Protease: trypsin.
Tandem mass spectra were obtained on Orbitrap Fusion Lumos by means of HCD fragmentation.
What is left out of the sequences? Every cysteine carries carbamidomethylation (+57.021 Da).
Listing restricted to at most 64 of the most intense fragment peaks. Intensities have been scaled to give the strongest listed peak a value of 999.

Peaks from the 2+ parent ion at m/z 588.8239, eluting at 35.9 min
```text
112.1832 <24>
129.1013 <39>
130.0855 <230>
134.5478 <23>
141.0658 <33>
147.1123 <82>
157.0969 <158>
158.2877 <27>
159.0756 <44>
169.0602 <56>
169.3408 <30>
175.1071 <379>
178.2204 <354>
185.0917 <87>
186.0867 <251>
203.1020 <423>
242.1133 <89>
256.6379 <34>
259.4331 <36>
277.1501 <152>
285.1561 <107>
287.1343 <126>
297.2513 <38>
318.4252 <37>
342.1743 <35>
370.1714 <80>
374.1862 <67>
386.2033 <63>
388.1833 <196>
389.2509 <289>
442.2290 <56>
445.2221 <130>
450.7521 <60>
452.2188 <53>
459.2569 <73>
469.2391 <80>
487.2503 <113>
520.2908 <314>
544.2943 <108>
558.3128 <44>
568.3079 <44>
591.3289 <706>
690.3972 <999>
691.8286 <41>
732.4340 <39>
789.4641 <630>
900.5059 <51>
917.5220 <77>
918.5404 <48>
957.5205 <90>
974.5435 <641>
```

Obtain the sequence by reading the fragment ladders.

Since the precursor at m/z 588.8239 has charge 2+, its neutral mass is 1175.633 Da.

y series, read from the C-terminus, starting from water plus a proton (19.018):
y1 147.1123: +128.0945 = K
y? 389.2509: +242.1386 = a gap that fits E + L/I, or K + N (order open)
y? 520.2908: +131.0399 = M
y? 591.3289: +71.0381 = A
y? 690.3972: +99.0683 = V
y? 789.4641: +99.0669 = V
y? 917.5220: +128.0579 = Q
y? 974.5435: +57.0215 = G
Whole peptide (MH+) minus the last y ion: 202.10 = a gap that fits A + M, or T + T (order open)

We read the b series from the N-terminus, starting from a proton (1.007):
b2 203.1020: +202.0947 = a gap that fits A + M, or T + T (order open)
b4 388.1833: +185.0813 = a gap that fits A + N, or G + Q (order open)
b5 487.2503: +99.0670 = V

Putting the steps together: [gap 202.0947]GQVVAM[gap 242.1386]K. This is not a full sequence.

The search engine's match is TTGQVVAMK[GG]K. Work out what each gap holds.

- TT: calculated 202.095, observed 202.0947
- K[GG]: calculated 242.138, observed 242.1386
The whole peptide comes to 1175.633 Da, against 1175.633 measured.

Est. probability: 99%
Fragment annotation:
y1+ 147.1123
y2+ 389.2509
y3+ 520.2908
y4+ 591.3289
y5+ 690.3972
y6+ 789.4641
y7+ 917.5220
y8+ 974.5435
b2+ 203.1020
b4+ 388.1833
b5+ 487.2503
y1-H2O+ 129.1013
y1-NH3+ 130.0855
y7-NH3+ 900.5059
y7-NH3++ 450.7521
y8-NH3+ 957.5205
b2-H2O+ 185.0917
b3-H2O+ 242.1133
b4-H2O+ 370.1714
b5-H2O+ 469.2391
b6-H2O+ 568.3079
a2+ 175.1071
a5+ 459.2569
int. TG-H2O 141.0658
int. TG 159.0756
int. GQ 186.0867
int. GQV 285.1561
int. TGQ 287.1343
int. MK[GG] 374.1862
int. TGQV 386.2033
int. AMK[GG] 445.2221
int. VAMK[GG] 544.2943